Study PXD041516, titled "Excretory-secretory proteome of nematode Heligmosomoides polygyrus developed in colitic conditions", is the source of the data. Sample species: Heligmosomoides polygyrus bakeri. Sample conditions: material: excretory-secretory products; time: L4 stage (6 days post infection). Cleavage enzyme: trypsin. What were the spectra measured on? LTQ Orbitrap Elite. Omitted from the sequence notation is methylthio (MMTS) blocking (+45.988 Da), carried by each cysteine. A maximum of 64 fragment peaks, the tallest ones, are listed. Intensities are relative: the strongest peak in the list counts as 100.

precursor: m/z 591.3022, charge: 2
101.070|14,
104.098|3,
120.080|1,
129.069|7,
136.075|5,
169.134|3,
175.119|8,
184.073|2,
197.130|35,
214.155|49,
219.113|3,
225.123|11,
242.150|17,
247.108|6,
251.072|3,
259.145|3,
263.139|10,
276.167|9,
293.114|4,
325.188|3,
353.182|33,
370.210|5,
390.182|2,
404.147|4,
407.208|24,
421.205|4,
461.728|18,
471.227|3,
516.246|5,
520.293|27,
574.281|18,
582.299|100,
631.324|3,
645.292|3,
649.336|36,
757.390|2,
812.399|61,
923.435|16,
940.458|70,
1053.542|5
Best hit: QIQYEIMTR (confidence 99%)
Molecular formula: C51H84N14O16S
Monoisotopic mass: 1180.5910 Da
Mass error: -1.0 ppm
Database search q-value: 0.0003
Protein: Pept_C1 domain-containing protein (HPBE_LOCUS12102, A0A183FV18)
Residues: 65-73
Taxon: Heligmosomoides polygyrus
Order not shown by the fragments: none
Fragment matches:
101.070 a1
136.075 immonium Y
175.119 y1
214.155 a2
225.123 b2-NH3
242.150 b2
276.167 y2
293.114 int. YE
353.182 b3-NH3
370.210 b3
390.182 y3-NH3
407.208 y3
461.728 y7-H2O^2
516.246 b4-NH3
520.293 y4
582.299 precursor-H2O^2
631.324 y5-H2O
645.292 b5-NH3
649.336 y5
757.390 b6-H2O
812.399 y6
923.435 y7-NH3
940.458 y7
1053.542 y8